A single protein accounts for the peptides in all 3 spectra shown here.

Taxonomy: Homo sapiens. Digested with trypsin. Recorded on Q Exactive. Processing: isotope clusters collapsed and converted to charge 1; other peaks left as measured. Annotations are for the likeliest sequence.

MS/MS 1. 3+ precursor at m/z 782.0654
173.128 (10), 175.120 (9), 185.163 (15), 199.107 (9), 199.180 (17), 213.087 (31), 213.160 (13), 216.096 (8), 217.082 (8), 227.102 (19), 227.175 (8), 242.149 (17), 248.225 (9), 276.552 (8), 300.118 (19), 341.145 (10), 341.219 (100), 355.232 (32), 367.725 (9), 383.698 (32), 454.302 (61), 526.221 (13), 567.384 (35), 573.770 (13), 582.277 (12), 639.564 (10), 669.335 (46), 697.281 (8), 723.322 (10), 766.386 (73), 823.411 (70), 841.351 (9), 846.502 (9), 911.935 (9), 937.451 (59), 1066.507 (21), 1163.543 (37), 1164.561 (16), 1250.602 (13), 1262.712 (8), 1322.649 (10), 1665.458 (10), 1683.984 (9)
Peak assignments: y1 +R at 175.120, y5 at 669.335, y6 +P at 766.386, y6^2 at 383.698, y7 +G at 823.411, y8 +N at 937.451, y9 +E at 1066.507, y10 +P at 1163.543, y10^2 at 582.277, b2 +VL at 213.160, b3 +Q at 341.219, b4 +L at 454.302, b5 +I at 567.384, y10-17^2 at 573.770, y13-17^2 at 723.322, a2 at 185.163, int. PE-28 at 199.107, int. LI-28 at 199.180, int. DP at 213.087, int. PE at 227.102, int. LI at 227.175, int. LQ at 242.149, int. SDP at 300.118, int. PEN at 341.145, int. LQL at 355.232
Matches:
- VLQLILSDPDSPENGPPYSFR	99%

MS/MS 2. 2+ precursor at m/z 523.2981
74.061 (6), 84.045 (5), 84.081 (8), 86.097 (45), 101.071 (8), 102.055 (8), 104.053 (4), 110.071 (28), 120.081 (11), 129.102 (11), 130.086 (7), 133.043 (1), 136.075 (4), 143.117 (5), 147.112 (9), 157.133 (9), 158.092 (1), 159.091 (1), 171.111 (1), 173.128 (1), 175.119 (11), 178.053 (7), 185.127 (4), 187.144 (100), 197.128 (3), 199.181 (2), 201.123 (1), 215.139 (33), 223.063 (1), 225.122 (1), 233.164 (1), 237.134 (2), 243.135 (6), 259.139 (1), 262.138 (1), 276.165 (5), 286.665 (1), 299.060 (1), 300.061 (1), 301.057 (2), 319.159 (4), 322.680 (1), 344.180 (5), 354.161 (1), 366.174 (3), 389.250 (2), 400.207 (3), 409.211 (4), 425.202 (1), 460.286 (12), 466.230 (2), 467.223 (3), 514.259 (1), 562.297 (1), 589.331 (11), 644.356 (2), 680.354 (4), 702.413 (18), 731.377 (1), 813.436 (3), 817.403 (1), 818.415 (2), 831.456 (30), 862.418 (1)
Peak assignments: y1 +R at 175.119, y2 +T at 276.165, y3 +L at 389.250, y4 +A at 460.286, y5 +E at 589.331, y6 +L at 702.413, y7 +E at 831.456, b2 +TL at 215.139, b3 +E at 344.180, y1-17 at 158.092, y2-17 at 259.139, b2-18 at 197.128, a1 at 74.061, a2 at 187.144, int. AL-28 at 157.133, int. AL at 185.127, int. LE-18 at 225.122, int. LE at 243.135, immonium E-18 at 84.045, immonium L/I at 86.097, immonium E at 102.055
Matches:
- TLELEALTR	99%

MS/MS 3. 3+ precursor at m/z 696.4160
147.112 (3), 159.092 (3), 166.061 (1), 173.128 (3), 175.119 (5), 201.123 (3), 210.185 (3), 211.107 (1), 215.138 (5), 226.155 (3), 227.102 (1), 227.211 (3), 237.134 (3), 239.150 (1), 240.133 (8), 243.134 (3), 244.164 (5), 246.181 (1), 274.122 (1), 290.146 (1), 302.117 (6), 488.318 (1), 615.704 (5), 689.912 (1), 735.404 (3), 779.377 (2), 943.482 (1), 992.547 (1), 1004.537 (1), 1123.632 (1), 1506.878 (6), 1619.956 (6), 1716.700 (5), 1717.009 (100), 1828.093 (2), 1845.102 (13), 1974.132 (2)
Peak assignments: y1 +R at 175.119, y4 +LTV at 488.318, y12^2 at 689.912, y13 +Q at 1506.878, y14 +L at 1619.956, y15 +P at 1717.009, y16 +K at 1845.102, y16^3 at 615.704, y17 +E at 1974.132, b2 +LE at 243.134, y16-17 at 1828.093, a2 at 215.138, int. TV-28 at 173.128, int. TV at 201.123, int. KP at 226.155
Matches:
- LEKPLQVRPQAPLELTVR	99%

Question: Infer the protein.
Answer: Protocadherin Fat 2 (FAT2, Q9NYQ8).